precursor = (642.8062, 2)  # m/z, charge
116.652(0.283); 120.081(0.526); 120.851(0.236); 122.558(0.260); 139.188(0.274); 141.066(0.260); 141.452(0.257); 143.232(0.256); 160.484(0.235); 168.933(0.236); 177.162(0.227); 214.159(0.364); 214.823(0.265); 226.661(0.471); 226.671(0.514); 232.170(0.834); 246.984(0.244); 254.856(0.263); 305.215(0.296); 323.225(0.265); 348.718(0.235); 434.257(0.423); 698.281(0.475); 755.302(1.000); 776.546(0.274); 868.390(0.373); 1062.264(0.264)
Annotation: {"b1": 434.257, "b3": 698.281, "b4": 755.302, "b5": 868.390, "cleaved tag": 305.215}
Match: [TMTpro]-EC[Methylthio]DGLVDAL
Confidence: 98%
PTMs: a TMTpro tag on the N-terminus and methylthio (MMTS) blocking on C2
Monoisotopic mass: 1283.6062 Da
Organism: Homo sapiens
Measured neutral mass: 1283.598 Da
Termini: one end was not made by the enzyme

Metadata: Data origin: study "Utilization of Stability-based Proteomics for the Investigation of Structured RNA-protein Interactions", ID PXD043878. Sample from Homo sapiens. The sample: strain: LNCaP; material: nuclear lysate. Digestion of the proteins employed trypsin. Peptides were fragmented with HCD and the spectra were recorded on Orbitrap Exploris 480.